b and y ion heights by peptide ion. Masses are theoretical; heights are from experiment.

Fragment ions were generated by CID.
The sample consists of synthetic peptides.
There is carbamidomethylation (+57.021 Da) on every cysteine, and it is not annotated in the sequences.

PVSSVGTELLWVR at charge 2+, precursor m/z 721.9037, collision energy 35
274.1874 / 0.070 = y2+
284.1605 / 0.110 = b3+
371.1925 / 0.060 = b4+
460.2667 / 0.350 = y3+
470.2609 / 0.100 = b5+
527.2824 / 0.020 = b6+
573.3508 / 0.160 = y4+
623.8431 / 0.010 = y11++
628.3301 / 0.020 = b7+
673.3774 / 0.020 = y12++
686.4348 / 0.170 = y5+
757.3727 / 0.040 = b8+
815.4774 / 0.130 = y6+
870.4567 / 0.060 = b9+
916.5251 / 0.160 = y7+
973.5466 / 1.000 = y8+
983.5408 / 0.120 = b10+
1072.6150 / 0.160 = y9+
1159.6470 / 0.110 = y10+
1169.6201 / 0.050 = b11+
1246.6790 / 0.460 = y11+
1268.6885 / 0.040 = b12+
1345.7474 / 0.020 = y12+

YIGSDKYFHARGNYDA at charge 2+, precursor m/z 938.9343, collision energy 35
536.2351 / 0.060 = b5+
664.3301 / 0.040 = b6+
669.8331 / 0.050 = b11++
671.3204 / 0.120 = y11++
695.3107 / 0.100 = y6+
698.3439 / 0.040 = b12++
728.8339 / 0.040 = y12++
755.3653 / 0.110 = b13++
766.3478 / 0.200 = y7+
772.3499 / 0.040 = y13++
800.8606 / 0.350 = y14++
827.3934 / 0.110 = b7+
836.8970 / 0.220 = b14++
857.4026 / 0.050 = y15++
894.4105 / 1.000 = b15++
903.4067 / 0.400 = y8+
974.4618 / 0.090 = b8+
1050.4752 / 0.270 = y9+
1111.5208 / 0.110 = b9+
1182.5579 / 0.060 = b10+
1213.5385 / 0.260 = y10+
1338.6589 / 0.030 = b11+
1341.6334 / 0.130 = y11+
1456.6604 / 0.020 = y12+
1600.7139 / 0.040 = y14+

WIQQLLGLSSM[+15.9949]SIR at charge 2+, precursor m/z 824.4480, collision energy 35
288.2030 / 0.010 = y2+
300.1707 / 0.020 = b2+
375.2350 / 0.060 = y3+
428.2292 / 0.050 = b3+
522.2704 / 0.070 = y4+
556.2878 / 0.050 = b4+
609.3025 / 0.270 = y5+
610.8370 / 0.040 = y11++
669.3719 / 0.240 = b5+
674.8663 / 0.180 = y12++
696.3345 / 0.690 = y6+
782.4559 / 0.400 = b6+
809.4186 / 0.170 = y7+
839.4774 / 0.080 = b7+
866.4400 / 1.000 = y8+
952.5615 / 0.380 = b8+
979.5241 / 0.540 = y9+
1039.5935 / 0.150 = b9+
1092.6082 / 0.150 = y10+
1126.6255 / 0.020 = b10+
1220.6667 / 0.140 = y11+
1273.6609 / 0.040 = b11+
1348.7253 / 0.080 = y12+
1360.6930 / 0.030 = b12+
1473.7770 / 0.050 = b13+

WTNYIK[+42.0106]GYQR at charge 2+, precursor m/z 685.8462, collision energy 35
288.1343 / 0.090 = b2+
303.1775 / 0.100 = y2+
402.1772 / 0.070 = b3+
403.7296 / 0.020 = y6++
466.2408 / 0.100 = y3+
485.2613 / 0.010 = y7++
523.2623 / 1.000 = y4+
542.2827 / 0.160 = y8++
565.2405 / 0.160 = b4+
592.8066 / 0.050 = y9++
678.3246 / 0.150 = b5+
693.3679 / 0.770 = y5+
806.4519 / 0.540 = y6+
848.4301 / 0.320 = b6+
905.4516 / 0.040 = b7+
969.5153 / 0.240 = y7+
1068.5149 / 0.070 = b8+
1083.5582 / 0.410 = y8+
1184.6058 / 0.060 = y9+
1196.5735 / 0.080 = b9+

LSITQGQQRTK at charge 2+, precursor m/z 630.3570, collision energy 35
201.1234 / 0.062 = b2+
248.1605 / 0.077 = y2+
314.2074 / 0.031 = b3+
330.6930 / 0.031 = y5++
359.2037 / 0.031 = y6++
404.2616 / 0.215 = y3+
415.2551 / 0.215 = b4+
423.2330 / 0.062 = y7++
473.7569 / 0.692 = y8++
506.7803 / 0.138 = b9++
530.2989 / 0.892 = y9++
532.3202 / 0.323 = y4+
543.3137 / 0.169 = b5+
557.3042 / 0.169 = b10++
573.8149 / 0.738 = y10++
600.3351 / 0.308 = b6+
660.3787 / 0.154 = y5+
717.4002 / 1.000 = y6+
728.3937 / 0.046 = b7+
845.4588 / 0.461 = y7+
856.4523 / 0.046 = b8+
946.5065 / 0.508 = y8+
1012.5534 / 0.200 = b9+
1059.5906 / 0.092 = y9+
1113.6011 / 0.169 = b10+
1146.6226 / 0.046 = y10+

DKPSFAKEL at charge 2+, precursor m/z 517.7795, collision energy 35
244.1292 / 0.100 = b2+
261.1445 / 0.010 = y2+
389.2395 / 0.030 = y3+
396.2185 / 0.080 = y7++
428.2140 / 0.020 = b4+
452.2322 / 0.140 = b8++
460.2766 / 0.270 = y4+
575.2824 / 0.020 = b5+
607.3450 / 0.030 = y5+
646.3195 / 0.040 = b6+
694.3770 / 0.040 = y6+
774.4145 / 0.130 = b7+
791.4298 / 1.000 = y7+
903.4570 / 0.010 = b8+